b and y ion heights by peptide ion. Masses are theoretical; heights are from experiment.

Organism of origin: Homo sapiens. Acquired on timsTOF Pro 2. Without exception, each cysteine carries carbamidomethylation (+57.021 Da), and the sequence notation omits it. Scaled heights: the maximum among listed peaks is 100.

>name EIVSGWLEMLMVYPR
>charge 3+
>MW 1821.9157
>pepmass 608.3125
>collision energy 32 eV
Mass | RelativeIntensity | annotation
--- | --- | ---
435.2350 | 100 | y3
534.3035 | 42 | y4
665.3439 | 98 | y5
672.3351 | 53 | b6
778.4280 | 84 | y6
785.4192 | 80 | b7
847.4438 | 48 | y14^2+
909.4685 | 40 | y7
1038.5111 | 32 | y8
1151.5951 | 45 | y9

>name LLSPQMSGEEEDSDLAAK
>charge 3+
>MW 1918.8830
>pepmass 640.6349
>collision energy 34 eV
Mass | RelativeIntensity | annotation
--- | --- | ---
227.1754 | 10 | b2
314.2074 | 9 | b3
539.3188 | 8 | b5
670.3593 | 2 | b6
755.3223 | 7 | y14^2+
757.3913 | 16 | b7
803.8487 | 41 | y15^2+
847.3647 | 100 | y16^2+
848.3996 | 14 | y8
903.9067 | 9 | y17^2+
1403.5995 | 3 | b13

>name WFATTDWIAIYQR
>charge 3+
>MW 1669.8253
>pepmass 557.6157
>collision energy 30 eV
Mass | RelativeIntensity | annotation
--- | --- | ---
303.1775 | 38 | y2
334.1550 | 27 | b2
405.1921 | 63 | b3
466.2408 | 53 | y3
579.3250 | 100 | y4
650.3621 | 88 | y5
722.3144 | 48 | b6
763.4461 | 30 | y6
908.3937 | 60 | b7
1064.5524 | 21 | y8

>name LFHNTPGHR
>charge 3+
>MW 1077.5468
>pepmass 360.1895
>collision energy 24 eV
Mass | RelativeIntensity | annotation
--- | --- | ---
233.6297 | 65 | y4^2+
307.1583 | 58 | b5^2+
369.1993 | 40 | y3
398.2187 | 52 | b3
409.7044 | 45 | y7^2+
466.2521 | 79 | y4
483.2386 | 50 | y8^2+
512.2616 | 34 | b4
567.2997 | 45 | y5
613.3093 | 24 | b5
681.3427 | 100 | y6

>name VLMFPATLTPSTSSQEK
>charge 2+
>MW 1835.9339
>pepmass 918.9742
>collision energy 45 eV
Mass | RelativeIntensity | annotation
--- | --- | ---
213.1598 | 52 | b2
344.2002 | 55 | b3
491.2460 | 46 | y4
491.2686 | 58 | b4
588.3214 | 22 | b5
659.3585 | 58 | b6
679.3257 | 23 | y6
760.4062 | 37 | b7
766.3577 | 48 | y7
863.4105 | 100 | y8
873.4903 | 57 | b8
964.4582 | 30 | y9
974.5380 | 34 | b9
1071.5907 | 46 | b10
1077.5422 | 25 | y10
1178.5900 | 41 | y11
1249.6271 | 40 | y12
1259.6704 | 42 | b12
1346.6798 | 51 | y13
1346.7024 | 36 | b13
1493.7482 | 26 | y14
1624.7887 | 21 | y15

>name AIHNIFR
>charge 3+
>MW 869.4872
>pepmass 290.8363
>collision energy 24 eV
Mass | RelativeIntensity | annotation
--- | --- | ---
322.1874 | 30 | y2
343.6903 | 66 | y5^2+
435.2714 | 47 | y3
436.2303 | 49 | b4
549.3143 | 100 | y4
686.3733 | 31 | y5

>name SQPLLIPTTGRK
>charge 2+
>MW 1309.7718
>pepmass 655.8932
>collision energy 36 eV
Mass | RelativeIntensity | annotation
--- | --- | ---
426.2347 | 29 | b4
539.3188 | 15 | b5
562.3307 | 28 | y5
652.4028 | 19 | b6
659.3835 | 100 | y6
772.4676 | 29 | y7
885.5516 | 18 | y8
1095.6885 | 15 | y10

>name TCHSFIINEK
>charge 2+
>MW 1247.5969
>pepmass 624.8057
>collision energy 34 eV
Mass | RelativeIntensity | annotation
--- | --- | ---
486.1765 | 78 | b4
503.2824 | 100 | y4
616.3665 | 74 | y5
746.3290 | 84 | b6
850.4669 | 44 | y7
859.4131 | 71 | b7
973.4560 | 50 | b8
987.5258 | 50 | y8
1102.4987 | 23 | b9